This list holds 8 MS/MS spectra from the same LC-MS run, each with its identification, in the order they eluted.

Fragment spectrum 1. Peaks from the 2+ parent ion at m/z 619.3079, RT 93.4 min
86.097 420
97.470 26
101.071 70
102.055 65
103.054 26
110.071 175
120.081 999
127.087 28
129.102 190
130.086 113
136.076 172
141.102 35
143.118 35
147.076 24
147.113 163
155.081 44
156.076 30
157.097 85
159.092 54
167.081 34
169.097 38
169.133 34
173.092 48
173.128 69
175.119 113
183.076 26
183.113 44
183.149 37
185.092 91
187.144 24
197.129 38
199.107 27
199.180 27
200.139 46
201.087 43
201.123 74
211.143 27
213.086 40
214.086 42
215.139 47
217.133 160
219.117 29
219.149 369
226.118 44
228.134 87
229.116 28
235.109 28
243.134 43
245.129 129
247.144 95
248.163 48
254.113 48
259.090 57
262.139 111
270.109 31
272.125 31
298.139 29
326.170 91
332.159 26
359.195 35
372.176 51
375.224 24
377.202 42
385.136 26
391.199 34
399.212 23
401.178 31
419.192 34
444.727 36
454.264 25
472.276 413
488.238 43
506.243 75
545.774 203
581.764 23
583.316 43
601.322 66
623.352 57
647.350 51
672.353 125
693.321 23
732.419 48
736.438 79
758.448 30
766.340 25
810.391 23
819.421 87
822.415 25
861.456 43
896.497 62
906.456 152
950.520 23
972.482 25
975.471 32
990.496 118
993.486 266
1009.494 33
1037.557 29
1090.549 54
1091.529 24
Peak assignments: y1+ = 147.113 | y2+ = 262.139 | y3+ = 375.224 | y4+ = 472.276 | y5+ = 601.322 | y6+ = 672.353 | y7+ = 819.421 | y8+ = 906.456 | y9+ = 993.486 | y10+ = 1090.549 | y10++ = 545.774 | b2+ = 245.129 | b3+ = 332.159 | b4+ = 419.192 | b7+ = 766.340 | y1-H2O+ = 129.102 | y1-NH3+ = 130.086 | y4-H2O+ = 454.264 | y8-H2O++ = 444.727 | y9-H2O+ = 975.471 | y9-H2O++ = 488.238 | b4-H2O+ = 401.178 | a2+ = 217.133 | a4+ = 391.199 | internal PS-CO = 157.097 | internal PS-H2O = 167.081 | internal AE-CO = 173.092 | internal AE-H2O = 183.076 | internal PL-CO = 183.149 | internal PS = 185.092 | internal AE = 201.087 | internal LD-CO = 201.123 | internal PL = 211.143 | internal LD = 229.116 | internal SF = 235.109 | internal PSS-H2O = 254.113 | internal PSS = 272.125 | internal AEP = 298.139 | internal PLD = 326.170 | imm L/I = 86.097 | imm E = 102.055 | imm F = 120.081
Leading candidate: FPSSFAEPLDK
Estimated confidence: very strong

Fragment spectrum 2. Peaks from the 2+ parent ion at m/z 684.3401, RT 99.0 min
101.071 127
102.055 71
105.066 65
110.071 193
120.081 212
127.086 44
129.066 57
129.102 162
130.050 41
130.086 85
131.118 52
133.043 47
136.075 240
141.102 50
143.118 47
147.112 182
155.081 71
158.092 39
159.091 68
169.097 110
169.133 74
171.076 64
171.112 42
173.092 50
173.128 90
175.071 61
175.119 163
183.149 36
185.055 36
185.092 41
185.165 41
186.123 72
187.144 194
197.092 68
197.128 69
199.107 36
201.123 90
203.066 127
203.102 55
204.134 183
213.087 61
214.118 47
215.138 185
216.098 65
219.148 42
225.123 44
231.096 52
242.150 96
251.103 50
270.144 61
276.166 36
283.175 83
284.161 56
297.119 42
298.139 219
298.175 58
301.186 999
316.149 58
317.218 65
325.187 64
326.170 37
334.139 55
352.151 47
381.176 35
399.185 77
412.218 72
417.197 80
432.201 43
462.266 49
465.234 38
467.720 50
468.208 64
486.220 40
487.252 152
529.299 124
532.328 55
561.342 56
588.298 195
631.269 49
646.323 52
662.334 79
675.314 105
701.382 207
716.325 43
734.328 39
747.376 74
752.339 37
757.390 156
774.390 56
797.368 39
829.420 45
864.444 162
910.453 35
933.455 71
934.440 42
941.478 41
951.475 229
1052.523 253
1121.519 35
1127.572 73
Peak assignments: y1+ = 147.112 | y2+ = 204.134 | y3+ = 301.186 | y5+ = 487.252 | y6+ = 588.298 | y7+ = 701.382 | y8+ = 864.444 | y9+ = 951.475 | y10+ = 1052.523 | b2+ = 203.066 | b3+ = 316.149 | b4+ = 417.197 | y1-H2O+ = 129.102 | y1-NH3+ = 130.086 | y2-H2O+ = 186.123 | y3-H2O+ = 283.175 | y3-NH3+ = 284.161 | y4-H2O+ = 412.218 | b2-H2O+ = 185.055 | b3-H2O+ = 298.139 | b4-H2O+ = 399.185 | b5-H2O+ = 486.220 | a2+ = 175.071 | internal PG-CO = 127.086 | internal PG = 155.081 | internal SI-CO = 173.128 | internal IT-CO = 187.144 | internal IT-H2O = 197.128 | internal SI = 201.123 | internal IT = 215.138 | internal SY = 251.103 | internal TSY-H2O = 334.139 | internal TSY = 352.151 | internal ITSY = 465.234 | imm E = 102.055 | imm Y = 136.075
Leading candidate: DSITSYLTGEPGK
Estimated confidence: very strong

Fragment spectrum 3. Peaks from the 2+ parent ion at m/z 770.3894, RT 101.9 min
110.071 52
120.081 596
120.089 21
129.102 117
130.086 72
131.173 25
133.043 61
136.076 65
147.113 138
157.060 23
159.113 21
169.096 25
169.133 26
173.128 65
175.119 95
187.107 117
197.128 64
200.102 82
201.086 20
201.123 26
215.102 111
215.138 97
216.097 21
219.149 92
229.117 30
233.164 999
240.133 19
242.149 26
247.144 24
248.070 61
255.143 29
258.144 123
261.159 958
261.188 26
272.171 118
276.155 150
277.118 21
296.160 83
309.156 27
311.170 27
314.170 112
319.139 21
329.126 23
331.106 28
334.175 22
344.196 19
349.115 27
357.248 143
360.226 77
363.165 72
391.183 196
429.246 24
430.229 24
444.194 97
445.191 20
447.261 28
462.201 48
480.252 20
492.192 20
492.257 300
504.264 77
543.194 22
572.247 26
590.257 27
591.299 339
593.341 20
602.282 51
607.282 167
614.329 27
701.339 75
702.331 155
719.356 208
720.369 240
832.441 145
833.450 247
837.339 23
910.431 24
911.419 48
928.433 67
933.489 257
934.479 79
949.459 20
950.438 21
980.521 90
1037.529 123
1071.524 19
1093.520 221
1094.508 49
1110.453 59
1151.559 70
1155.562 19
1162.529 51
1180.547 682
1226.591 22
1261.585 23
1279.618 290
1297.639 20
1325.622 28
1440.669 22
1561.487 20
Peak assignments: y1+ = 147.113 | y2+ = 276.155 | y3+ = 391.183 | y4+ = 504.264 | y5+ = 591.299 | y6+ = 719.356 | y7+ = 832.441 | y8+ = 933.489 | y9+ = 1093.520 | y10+ = 1180.547 | y11+ = 1279.618 | b2+ = 261.159 | b3+ = 360.226 | b4+ = 447.261 | y1-H2O+ = 129.102 | y1-NH3+ = 130.086 | y2-H2O+ = 258.144 | y6-H2O+ = 701.339 | y6-NH3+ = 702.331 | y10-H2O+ = 1162.529 | b4-H2O+ = 429.246 | a2+ = 233.164 | internal VS-CO = 159.113 | internal VS-H2O = 169.096 | internal SI-CO = 173.128 | internal VS = 187.107 | internal TI-H2O = 197.128 | internal SI = 201.123 | internal TI = 215.138 | internal QS = 216.097 | internal FV-CO = 219.149 | internal ID = 229.117 | internal IQ = 242.149 | internal FV = 247.144 | internal SC[+57.0215] = 248.070 | internal SC[+57.0215]T-H2O = 331.106 | internal FVS = 334.175 | internal SC[+57.0215]T = 349.115 | internal TIQS = 430.229 | internal SIDE = 445.191 | internal SC[+57.0215]TI = 462.201 | imm F = 120.081 | imm C(cam) = 133.043
Leading candidate: LFVSC[+57.0215]TIQSIDEK
Estimated confidence: very strong

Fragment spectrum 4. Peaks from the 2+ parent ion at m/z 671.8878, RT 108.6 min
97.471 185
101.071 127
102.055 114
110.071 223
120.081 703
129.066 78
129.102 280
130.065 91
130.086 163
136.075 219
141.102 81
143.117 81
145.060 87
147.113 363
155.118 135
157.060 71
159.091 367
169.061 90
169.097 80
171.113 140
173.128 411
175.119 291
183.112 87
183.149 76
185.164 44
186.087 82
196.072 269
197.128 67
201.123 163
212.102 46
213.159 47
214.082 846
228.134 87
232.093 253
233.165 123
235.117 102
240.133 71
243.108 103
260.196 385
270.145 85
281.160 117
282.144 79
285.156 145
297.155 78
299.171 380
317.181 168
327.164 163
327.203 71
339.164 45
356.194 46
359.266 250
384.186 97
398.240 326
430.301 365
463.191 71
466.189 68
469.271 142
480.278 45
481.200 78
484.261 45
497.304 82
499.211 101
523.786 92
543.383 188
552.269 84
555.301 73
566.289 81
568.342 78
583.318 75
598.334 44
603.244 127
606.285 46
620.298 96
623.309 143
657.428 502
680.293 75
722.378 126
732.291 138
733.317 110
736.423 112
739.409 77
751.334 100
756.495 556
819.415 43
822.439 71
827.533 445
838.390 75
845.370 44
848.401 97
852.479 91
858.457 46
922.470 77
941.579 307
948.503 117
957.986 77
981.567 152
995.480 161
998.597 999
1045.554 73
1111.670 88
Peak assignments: y1+ = 147.113 | y2+ = 260.196 | y3+ = 359.266 | y4+ = 430.301 | y5+ = 543.383 | y6+ = 657.428 | y7+ = 756.495 | y8+ = 827.533 | y9+ = 941.579 | y10+ = 998.597 | b2+ = 145.060 | b3+ = 232.093 | y1-H2O+ = 129.102 | y1-NH3+ = 130.086 | y10-NH3+ = 981.567 | b3-H2O+ = 214.082 | b4-H2O+ = 327.164 | b5-H2O+ = 384.186 | b6-NH3+ = 499.211 | internal GNA = 243.108 | internal LGN = 285.156 | internal NLA = 299.171 | internal VNL = 327.203 | internal LGNA = 356.194 | internal AVNL = 398.240
Leading candidate: GSSLGNAVNLAVLK
Estimated confidence: very strong

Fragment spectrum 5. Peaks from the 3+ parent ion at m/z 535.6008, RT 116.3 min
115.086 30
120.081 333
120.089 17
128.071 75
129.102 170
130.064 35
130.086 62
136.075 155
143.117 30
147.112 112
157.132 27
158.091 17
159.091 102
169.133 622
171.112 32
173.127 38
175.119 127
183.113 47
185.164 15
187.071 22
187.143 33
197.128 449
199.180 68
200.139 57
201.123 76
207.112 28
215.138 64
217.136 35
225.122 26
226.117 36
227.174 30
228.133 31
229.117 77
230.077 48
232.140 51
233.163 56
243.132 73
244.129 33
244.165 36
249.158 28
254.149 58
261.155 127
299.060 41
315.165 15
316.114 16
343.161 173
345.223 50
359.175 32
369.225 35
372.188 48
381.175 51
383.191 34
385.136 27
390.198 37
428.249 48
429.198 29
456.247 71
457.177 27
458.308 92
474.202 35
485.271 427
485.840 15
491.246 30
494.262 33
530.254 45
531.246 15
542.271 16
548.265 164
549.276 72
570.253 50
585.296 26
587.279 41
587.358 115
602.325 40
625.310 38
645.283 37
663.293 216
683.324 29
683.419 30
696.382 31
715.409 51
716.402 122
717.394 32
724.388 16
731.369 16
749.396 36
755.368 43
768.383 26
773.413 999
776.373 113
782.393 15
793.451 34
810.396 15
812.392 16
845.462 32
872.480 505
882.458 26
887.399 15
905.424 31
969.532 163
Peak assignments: y1+ = 147.112 | y2+ = 261.155 | y3+ = 390.198 | y4+ = 491.246 | y5+ = 548.265 | y6+ = 663.293 | y7+ = 776.373 | y8+ = 905.424 | b2+ = 229.117 | b3+ = 343.161 | b4+ = 456.247 | b5+ = 587.279 | y1-H2O+ = 129.102 | y1-NH3+ = 130.086 | y2-NH3+ = 244.129 | y3-H2O+ = 372.188 | y5-H2O+ = 530.254 | y6-H2O+ = 645.283 | y8-H2O+ = 887.399 | b5-NH3+ = 570.253 | b7-NH3+ = 812.392 | a2+ = 201.123 | a3+ = 315.165 | a4+ = 428.249
Leading candidate: LDNLMLELDGTENK
Estimated confidence: very strong

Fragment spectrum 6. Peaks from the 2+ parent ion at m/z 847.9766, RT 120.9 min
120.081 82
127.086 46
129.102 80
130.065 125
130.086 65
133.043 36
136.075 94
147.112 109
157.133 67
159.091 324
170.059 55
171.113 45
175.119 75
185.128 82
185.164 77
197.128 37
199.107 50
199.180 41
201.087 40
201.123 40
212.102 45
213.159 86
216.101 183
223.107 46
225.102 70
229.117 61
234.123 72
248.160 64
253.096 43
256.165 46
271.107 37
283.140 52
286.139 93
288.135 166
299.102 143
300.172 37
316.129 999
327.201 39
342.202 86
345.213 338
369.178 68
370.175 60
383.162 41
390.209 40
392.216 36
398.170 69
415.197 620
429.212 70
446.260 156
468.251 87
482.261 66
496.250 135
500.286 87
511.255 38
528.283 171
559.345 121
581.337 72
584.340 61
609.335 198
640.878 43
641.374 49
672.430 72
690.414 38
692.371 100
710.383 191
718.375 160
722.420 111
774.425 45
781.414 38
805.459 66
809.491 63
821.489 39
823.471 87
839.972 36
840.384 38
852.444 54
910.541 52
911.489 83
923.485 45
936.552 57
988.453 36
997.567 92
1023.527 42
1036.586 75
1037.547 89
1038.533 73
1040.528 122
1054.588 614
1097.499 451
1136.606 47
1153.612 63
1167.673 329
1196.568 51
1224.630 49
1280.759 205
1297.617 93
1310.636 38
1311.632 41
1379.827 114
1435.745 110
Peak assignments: y1+ = 147.112 | y2+ = 248.160 | y3+ = 345.213 | y4+ = 446.260 | y5+ = 559.345 | y6+ = 672.430 | y7+ = 809.491 | y8+ = 910.541 | y9+ = 997.567 | y10+ = 1054.588 | y11+ = 1167.673 | y11++ = 584.340 | y12+ = 1280.759 | y12++ = 640.878 | y13+ = 1379.827 | y13++ = 690.414 | b2+ = 316.129 | b3+ = 415.197 | b4+ = 528.283 | b9+ = 1023.527 | b10+ = 1136.606 | y1-H2O+ = 129.102 | y1-NH3+ = 130.086 | y3-H2O+ = 327.201 | y10-H2O+ = 1036.586 | a2+ = 288.135 | a4+ = 500.286 | internal IG = 171.113 | internal VL-CO = 185.164 | internal TP = 199.107 | internal EV-CO = 201.123 | internal VL = 213.159 | internal EV = 229.117 | internal EVL = 342.202 | imm W = 159.091 | y12++ iso1 = 641.374
Leading candidate: WEVLIGSTHILTPTK
Estimated confidence: very strong

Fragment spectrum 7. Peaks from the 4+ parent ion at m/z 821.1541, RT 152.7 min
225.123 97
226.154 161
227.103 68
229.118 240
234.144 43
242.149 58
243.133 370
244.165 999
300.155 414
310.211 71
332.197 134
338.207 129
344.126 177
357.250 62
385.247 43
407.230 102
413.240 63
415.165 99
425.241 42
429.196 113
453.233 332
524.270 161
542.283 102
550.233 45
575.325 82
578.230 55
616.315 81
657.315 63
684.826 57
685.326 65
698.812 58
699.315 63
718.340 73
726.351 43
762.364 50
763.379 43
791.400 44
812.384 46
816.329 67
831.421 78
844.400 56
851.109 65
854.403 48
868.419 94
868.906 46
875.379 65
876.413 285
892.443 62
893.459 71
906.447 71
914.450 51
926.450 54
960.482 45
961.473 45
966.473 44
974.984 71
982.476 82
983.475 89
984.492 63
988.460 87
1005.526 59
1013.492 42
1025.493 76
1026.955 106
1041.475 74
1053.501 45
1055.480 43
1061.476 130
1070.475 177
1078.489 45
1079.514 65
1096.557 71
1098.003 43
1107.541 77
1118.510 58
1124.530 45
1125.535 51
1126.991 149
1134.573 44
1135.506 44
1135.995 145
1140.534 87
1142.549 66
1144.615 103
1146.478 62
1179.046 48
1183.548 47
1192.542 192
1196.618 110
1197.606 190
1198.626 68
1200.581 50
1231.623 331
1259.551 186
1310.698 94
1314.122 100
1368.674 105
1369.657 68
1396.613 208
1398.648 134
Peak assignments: y2+ = 244.165 | y3+ = 357.250 | y5+ = 575.325 | y7+ = 791.400 | y8+ = 892.443 | y9+ = 1005.526 | y10+ = 1134.573 | y11+ = 1231.623 | y11++ = 616.315 | y12+ = 1368.674 | y16++ = 906.447 | y17++ = 974.984 | y18++ = 1025.493 | y20++ = 1142.549 | y23++ = 1314.122 | y23+++ = 876.413 | b2+ = 243.133 | b5+ = 542.283 | b27+++ = 1013.492 | y2-H2O+ = 226.154 | y17-NH3++ = 966.473 | b2-H2O+ = 225.123 | b3-H2O+ = 338.207 | b4-H2O+ = 453.233 | b5-H2O+ = 524.270 | internal LDA = 300.155 | internal PMD = 344.126 | internal LLDA = 413.240 | internal PMDA = 415.165 | internal PMDAY = 578.230
Leading candidate: ELLDALPMDAYTHGC[+57.0215]ILHPELTTDSMIPK
Estimated confidence: very strong

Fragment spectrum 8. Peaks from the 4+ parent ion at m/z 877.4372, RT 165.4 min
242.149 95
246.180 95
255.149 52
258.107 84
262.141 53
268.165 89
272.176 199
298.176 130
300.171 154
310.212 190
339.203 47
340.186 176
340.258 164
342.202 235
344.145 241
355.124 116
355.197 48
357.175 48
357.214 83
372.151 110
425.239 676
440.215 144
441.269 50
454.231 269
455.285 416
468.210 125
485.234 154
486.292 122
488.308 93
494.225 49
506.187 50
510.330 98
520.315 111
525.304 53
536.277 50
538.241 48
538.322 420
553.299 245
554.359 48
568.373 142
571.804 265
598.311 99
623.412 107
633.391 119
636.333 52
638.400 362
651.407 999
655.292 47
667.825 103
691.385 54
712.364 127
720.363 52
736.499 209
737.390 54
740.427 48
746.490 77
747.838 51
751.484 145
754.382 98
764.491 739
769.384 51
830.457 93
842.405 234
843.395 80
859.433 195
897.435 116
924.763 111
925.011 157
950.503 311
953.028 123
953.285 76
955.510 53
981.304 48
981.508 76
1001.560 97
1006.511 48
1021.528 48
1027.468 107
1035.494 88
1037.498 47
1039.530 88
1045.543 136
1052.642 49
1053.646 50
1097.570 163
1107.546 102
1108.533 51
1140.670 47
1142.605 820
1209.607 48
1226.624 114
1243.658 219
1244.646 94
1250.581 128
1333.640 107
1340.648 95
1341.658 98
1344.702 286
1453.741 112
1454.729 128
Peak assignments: y2+ = 246.180 | y4+ = 488.308 | y7+ = 830.457 | y9+ = 1045.543 | y10+ = 1142.605 | y10++ = 571.804 | y11+ = 1243.658 | y12+ = 1344.702 | b2+ = 258.107 | b3+ = 372.151 | b4+ = 485.234 | b5+ = 598.311 | b6+ = 712.364 | b7+ = 859.433 | b8+ = 1006.511 | b10+ = 1250.581 | y3-H2O+ = 357.214 | y11-NH3+ = 1226.624 | b3-NH3+ = 355.124 | b4-NH3+ = 468.210 | b7-NH3+ = 842.405 | internal PEI = 340.186 | internal EVL = 342.202 | internal ENI = 357.175 | internal VLEV = 441.269 | internal PEIN = 454.231 | internal FEDN = 506.187 | internal PEINV = 553.299
Leading candidate: QENIINFFEDNFVPEINVTTPSQNEVLEVK
Estimated confidence: very strong

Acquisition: The biological source of the sample is Mus musculus. The digesting enzyme was trypsin. Mass spectrometer Q Exactive Plus, fragmentation HCD.